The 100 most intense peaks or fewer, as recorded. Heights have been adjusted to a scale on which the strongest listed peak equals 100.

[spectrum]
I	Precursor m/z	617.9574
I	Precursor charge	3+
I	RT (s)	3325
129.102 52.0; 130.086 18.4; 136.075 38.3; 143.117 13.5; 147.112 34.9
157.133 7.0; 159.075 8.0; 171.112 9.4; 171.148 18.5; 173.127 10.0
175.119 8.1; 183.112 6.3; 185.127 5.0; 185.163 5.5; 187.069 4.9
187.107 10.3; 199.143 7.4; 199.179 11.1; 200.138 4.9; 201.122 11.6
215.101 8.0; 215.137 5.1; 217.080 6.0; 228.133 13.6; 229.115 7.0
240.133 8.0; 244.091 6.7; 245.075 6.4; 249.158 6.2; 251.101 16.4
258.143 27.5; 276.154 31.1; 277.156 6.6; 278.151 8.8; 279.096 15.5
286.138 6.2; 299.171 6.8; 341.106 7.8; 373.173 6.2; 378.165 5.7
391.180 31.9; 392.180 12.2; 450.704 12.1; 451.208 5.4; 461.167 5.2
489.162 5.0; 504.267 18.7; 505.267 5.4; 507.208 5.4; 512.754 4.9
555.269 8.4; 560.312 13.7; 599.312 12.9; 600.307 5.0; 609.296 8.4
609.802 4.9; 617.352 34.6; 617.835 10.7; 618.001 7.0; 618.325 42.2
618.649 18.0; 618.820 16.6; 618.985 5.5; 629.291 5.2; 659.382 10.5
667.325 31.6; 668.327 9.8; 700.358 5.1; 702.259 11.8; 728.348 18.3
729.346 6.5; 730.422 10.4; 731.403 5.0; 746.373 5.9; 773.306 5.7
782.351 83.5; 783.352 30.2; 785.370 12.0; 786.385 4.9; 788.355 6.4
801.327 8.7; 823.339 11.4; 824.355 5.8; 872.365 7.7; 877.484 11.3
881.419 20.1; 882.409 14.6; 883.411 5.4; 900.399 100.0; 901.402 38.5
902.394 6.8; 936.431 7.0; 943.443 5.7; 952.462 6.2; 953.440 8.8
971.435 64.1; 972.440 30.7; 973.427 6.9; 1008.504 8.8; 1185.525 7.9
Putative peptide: VVRDEEGDAVDYIN[Deamidated]EK, secure, 99%
Explained intensity: 67%; Cleavages seen: 12 of 15; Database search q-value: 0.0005; Precursor neutral mass: 1850.850 Da
Fragment annotation: {"129.102": "y(1)-18", "130.086": "y(1)-17", "136.075": "immonium Y", "143.117": "int. AV-28", "147.112": "y(1)", "159.075": "int. EG-28", "171.112": "int. AV", "171.148": "a(2)", "187.069": "int. EG", "187.107": "int. VD-28", "199.143": "b(2)", "201.122": "int. IN[Deamidated]-28", "215.101": "int. VD", "217.080": "int. DE-28", "229.115": "int. IN[Deamidated]", "244.091": "int. GDA", "245.075": "int. DE", "251.101": "int. DY-28", "258.143": "y(2)-18", "276.154": "y(2)", "277.156": "y(2) isotope", "279.096": "int. DY", "286.138": "int. DAV", "373.173": "y(3)-18", "378.165": "int. VDY", "391.180": "y(3)", "392.180": "int. DYI", "450.704": "b(8)^2+", "451.208": "b(8)^2+ isotope", "504.267": "y(4)", "505.267": "y(4) isotope", "507.208": "int. DYIN[Deamidated]", "599.312": "b(5)", "667.325": "y(5)", "668.327": "y(5) isotope", "700.358": "a(6)", "728.348": "b(6)", "729.346": "b(6) isotope", "782.351": "y(6)", "783.352": "y(6) isotope", "785.370": "b(7)", "881.419": "y(7)", "900.399": "b(8)", "901.402": "b(8) isotope", "943.443": "a(9)", "952.462": "y(8)", "971.435": "b(9)", "972.440": "b(9) isotope", "1185.525": "b(11)"}

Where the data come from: The proteins underwent trypsin digestion. For these measurements the instrument was Q Exactive Plus and fragmentation was done by HCD.